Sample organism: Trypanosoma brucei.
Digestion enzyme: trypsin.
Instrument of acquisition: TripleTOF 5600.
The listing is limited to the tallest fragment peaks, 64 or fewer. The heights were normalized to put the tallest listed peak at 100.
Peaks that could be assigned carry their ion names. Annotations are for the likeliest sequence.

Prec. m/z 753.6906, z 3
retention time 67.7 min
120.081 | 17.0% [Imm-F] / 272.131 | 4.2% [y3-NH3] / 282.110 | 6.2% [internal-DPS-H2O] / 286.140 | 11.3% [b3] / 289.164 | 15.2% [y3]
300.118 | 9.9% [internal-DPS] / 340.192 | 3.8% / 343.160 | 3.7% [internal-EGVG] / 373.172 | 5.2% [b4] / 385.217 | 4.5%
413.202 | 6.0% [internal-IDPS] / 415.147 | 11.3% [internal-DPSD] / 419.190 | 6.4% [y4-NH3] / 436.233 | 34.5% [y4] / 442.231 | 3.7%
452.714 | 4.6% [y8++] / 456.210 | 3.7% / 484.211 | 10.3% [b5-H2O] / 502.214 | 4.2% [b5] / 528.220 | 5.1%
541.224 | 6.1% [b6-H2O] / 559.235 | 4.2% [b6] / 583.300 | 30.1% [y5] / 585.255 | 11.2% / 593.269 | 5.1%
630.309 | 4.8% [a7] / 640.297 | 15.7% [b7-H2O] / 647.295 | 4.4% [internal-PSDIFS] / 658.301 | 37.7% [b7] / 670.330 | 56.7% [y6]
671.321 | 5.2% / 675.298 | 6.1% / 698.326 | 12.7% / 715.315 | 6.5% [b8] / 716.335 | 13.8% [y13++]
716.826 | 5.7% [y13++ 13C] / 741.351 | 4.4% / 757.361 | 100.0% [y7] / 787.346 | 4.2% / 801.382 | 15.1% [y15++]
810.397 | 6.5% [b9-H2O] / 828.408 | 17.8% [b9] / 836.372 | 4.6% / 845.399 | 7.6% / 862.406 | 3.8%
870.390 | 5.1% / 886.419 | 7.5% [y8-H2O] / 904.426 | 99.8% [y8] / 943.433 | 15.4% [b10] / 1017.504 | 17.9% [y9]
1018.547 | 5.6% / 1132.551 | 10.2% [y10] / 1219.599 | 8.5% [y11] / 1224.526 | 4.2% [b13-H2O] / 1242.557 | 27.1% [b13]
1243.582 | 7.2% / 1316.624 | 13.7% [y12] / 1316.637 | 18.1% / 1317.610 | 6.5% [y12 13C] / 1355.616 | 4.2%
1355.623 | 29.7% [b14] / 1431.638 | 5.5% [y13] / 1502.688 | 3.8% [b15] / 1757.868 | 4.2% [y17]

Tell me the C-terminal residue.
Residue: arginine (R).

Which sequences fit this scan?
GVESEGVGIDPSDIFSSFFGGR
Confidence in the match: very strong, 99%
Other candidates: none

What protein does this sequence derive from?
Chaperone protein DnaJ, putative (30J2.30, Q585V4), residues 77 to 98.

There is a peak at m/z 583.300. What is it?
At m/z 583.300 the ion is y5, which denotes the last 5 residues (FFGGR), charge 1+.

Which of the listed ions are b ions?
b3, b4, b5, b6, b7, b8, b9, b10, b13, b14 and b15.